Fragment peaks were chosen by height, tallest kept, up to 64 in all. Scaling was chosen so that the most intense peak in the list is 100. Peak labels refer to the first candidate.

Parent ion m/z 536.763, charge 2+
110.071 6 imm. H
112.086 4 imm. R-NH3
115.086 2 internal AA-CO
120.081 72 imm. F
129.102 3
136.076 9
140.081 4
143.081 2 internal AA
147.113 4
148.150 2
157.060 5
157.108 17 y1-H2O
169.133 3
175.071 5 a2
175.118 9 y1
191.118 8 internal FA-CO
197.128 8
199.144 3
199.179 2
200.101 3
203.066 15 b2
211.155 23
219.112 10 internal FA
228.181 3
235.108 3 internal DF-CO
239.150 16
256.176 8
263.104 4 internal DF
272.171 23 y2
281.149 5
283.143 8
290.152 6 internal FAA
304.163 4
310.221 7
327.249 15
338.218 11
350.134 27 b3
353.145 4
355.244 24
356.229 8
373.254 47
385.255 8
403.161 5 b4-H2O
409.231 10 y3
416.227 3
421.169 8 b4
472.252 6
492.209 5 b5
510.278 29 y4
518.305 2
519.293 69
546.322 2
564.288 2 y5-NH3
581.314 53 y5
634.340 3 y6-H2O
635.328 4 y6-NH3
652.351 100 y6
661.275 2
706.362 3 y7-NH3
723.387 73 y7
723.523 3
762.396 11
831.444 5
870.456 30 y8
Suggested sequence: SDFAAATHPR (high)
Molecular formula: C46H69N15O15; Theoretical neutral mass: 1071.5098 Da; Backbone bonds with an ion: 8 of 9; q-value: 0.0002; Measured neutral mass: 1071.511 Da; Residues the ladder does not order: S1-D2

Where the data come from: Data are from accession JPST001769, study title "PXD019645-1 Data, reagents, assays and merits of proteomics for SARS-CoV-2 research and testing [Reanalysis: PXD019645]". Proteolysis: trypsin. Instrument for these spectra: Orbitrap Fusion Lumos.